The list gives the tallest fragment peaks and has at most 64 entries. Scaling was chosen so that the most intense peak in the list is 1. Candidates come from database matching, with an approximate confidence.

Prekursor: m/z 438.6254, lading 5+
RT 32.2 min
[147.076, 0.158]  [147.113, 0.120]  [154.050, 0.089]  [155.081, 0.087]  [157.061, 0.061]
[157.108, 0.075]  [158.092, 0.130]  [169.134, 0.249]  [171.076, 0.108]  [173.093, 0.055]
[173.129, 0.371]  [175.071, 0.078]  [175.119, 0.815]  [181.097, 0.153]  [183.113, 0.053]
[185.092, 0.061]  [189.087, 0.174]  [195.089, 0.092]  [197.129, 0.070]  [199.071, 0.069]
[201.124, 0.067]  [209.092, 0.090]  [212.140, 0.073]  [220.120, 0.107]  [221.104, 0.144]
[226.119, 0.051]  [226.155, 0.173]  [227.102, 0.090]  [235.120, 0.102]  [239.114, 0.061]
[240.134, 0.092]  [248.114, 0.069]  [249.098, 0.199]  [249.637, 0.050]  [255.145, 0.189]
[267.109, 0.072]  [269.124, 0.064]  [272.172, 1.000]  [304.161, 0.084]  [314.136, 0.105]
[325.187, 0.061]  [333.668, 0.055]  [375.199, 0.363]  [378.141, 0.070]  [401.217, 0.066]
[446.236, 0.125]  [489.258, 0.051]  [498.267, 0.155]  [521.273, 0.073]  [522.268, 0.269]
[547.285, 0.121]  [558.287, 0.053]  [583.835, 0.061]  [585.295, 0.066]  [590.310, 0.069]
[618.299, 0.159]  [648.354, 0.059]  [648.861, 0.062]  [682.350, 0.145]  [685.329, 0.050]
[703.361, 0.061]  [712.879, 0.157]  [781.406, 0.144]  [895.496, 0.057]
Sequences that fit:
- SSEPVQHEESIRKPSPEPR | very high, 99%
Modifications: none
Calculated monoisotopic mass: 2188.0873 Da
Mass error: +1.5 ppm
Share of listed intensity explained: 62%
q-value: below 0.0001
From protein: Tight junction protein 2 (TJP2, A0A3Q2HXA2)
Species: Equus caballus
Order taken from the database: E3-Q6, S10-K13
What each peak is: 272.17 [y(2)]; 175.12 [y(1)]; 173.13 [internal SI-CO]; 169.13 [internal PV-CO]; 249.10 [internal HE-H2O]; 255.15 [y(2)-NH3]; 226.16 [internal KP]; 147.08 [a(2)]; 712.88 [y(12)²⁺]; 498.27 [y(4)]; 682.35 [y(6)]; 781.41 [y(13)²⁺]; 158.09 [y(1)-NH3]; 314.14 [internal SEP]; 227.10 [internal EP]; 209.09 [internal EP-H2O]; 175.07 [b(2)]; 157.11 [y(1)-H2O]; 521.27 [y(13)³⁺]; 267.11 [internal HE]; 197.13 [internal PV]; 201.12 [internal SI]; 401.22 [y(3)]; 585.30 [y(5)]; 648.86 [y(11)²⁺ iso1]; 239.11 [internal HE-CO]; 157.06 [b(2)-H2O]; 325.19 [internal PVQ]; 583.84 [y(10)²⁺]; 185.09 [internal PS]; 648.35 [y(11)²⁺]; 183.11 [internal SI-H2O]; 249.64 [y(4)²⁺]

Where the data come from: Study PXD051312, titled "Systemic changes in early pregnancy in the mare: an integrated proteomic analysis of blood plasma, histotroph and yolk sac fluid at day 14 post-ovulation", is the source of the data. The sample under study is from Equus caballus. The proteins underwent trypsin digestion. Fragmented by HCD.